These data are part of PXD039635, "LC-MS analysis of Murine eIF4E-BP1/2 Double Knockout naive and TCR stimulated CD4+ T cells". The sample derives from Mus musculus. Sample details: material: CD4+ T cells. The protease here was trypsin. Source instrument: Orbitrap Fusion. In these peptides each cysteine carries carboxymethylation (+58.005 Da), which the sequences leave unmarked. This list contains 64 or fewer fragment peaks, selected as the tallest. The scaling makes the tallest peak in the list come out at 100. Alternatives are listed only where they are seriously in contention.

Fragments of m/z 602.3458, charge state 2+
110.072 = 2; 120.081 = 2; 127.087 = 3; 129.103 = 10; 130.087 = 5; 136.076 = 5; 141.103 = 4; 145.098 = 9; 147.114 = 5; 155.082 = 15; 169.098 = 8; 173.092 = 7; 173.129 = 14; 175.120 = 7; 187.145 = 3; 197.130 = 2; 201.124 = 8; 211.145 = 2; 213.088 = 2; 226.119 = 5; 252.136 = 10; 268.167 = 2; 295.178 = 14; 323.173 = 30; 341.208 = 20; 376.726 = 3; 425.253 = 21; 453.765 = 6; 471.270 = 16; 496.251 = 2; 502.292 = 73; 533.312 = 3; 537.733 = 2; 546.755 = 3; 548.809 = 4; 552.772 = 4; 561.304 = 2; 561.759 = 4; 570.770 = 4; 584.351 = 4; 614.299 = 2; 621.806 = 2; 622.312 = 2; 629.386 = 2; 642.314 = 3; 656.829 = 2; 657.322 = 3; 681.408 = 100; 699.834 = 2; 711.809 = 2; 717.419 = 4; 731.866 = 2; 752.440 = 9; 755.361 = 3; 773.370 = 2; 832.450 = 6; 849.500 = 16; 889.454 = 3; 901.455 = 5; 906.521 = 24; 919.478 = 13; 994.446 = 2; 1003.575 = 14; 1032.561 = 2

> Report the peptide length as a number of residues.
It has 12 residues.

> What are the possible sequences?
SLPGPAPLPQAR (99%)

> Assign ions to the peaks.
- 681.41: y(6)
- 502.29: y(10)++
- 323.17: internal PGPA
- 906.52: y(9)
- 425.25: y(8)++
- 341.21: y(6)++
- 849.50: y(8)
- 471.27: y(4)
- 155.08: internal PG
- 1003.58: y(10)
- 173.13: a(2)
- 252.14: internal PGP
- 752.44: y(7)
- 169.10: internal PA
- 201.12: b(2)
- 175.12: y(1)
- 453.77: y(9)++
- 226.12: internal PQ
- 584.35: y(5)
- 141.10: internal PA-CO
- 376.73: y(7)++
- 533.31: internal PGPAPL
- 127.09: internal PG-CO
- 268.17: internal LPG
- 211.15: internal LP